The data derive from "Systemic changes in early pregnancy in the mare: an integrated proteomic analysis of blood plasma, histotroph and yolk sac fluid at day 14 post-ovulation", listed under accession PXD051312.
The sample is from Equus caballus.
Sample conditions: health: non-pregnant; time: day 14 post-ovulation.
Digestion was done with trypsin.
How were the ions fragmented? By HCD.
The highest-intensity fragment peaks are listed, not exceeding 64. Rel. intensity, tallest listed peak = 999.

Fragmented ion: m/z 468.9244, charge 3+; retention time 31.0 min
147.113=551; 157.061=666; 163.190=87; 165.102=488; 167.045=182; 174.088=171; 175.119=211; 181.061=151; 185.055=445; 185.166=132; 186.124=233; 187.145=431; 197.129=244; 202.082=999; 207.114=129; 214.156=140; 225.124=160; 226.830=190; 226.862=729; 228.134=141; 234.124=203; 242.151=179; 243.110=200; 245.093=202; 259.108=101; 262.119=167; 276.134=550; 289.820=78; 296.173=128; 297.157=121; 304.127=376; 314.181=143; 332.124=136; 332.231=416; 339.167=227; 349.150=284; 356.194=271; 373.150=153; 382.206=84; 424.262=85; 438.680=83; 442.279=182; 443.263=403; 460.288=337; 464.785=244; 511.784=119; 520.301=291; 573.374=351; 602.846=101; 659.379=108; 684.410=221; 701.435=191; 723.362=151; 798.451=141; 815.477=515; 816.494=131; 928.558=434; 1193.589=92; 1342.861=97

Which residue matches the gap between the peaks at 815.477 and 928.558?
The spacing comes out at 113.081. That corresponds to leucine or isoleucine (L/I), residue mass 113.084.

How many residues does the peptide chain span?
It has 12 residues.

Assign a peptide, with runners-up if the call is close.
SNFQLNQLQGKK
Estimated confidence: confident, 99%
Next best: none in contention

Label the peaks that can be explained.
147.113	y_1
174.088	a_2
185.055	b_2-NH3
186.124	int(GK)
202.082	b_2
214.156	int(QL-CO)
228.134	int(LN)
234.124	int(NF-CO)
242.151	int(QL)
243.110	int(NQ)
262.119	int(NF)
276.134	int(FQ)
314.181	int(QGK)
332.124	b_3-NH3
332.231	y_3
349.150	b_3
356.194	int(QLN)
442.279	y_4-H2O
443.263	y_4-NH3
460.288	y_4
464.785	y_8^2
520.301	y_9-NH3^2
573.374	y_5
659.379	y_11^2
684.410	y_6-NH3
701.435	y_6
798.451	y_7-NH3
815.477	y_7
928.558	y_8

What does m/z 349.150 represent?
That's b_3 at m/z 349.150, in other words the first 3 residues (SNF), charge 1+.

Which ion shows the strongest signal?
m/z 202.082 is b_2: the first 2 residues (SN), charge 1+.

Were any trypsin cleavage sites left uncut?
The chain stayed uncut after K11, which makes 1.

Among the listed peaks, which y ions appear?
y1, y3, y4, y5, y6, y7, y8 and y11.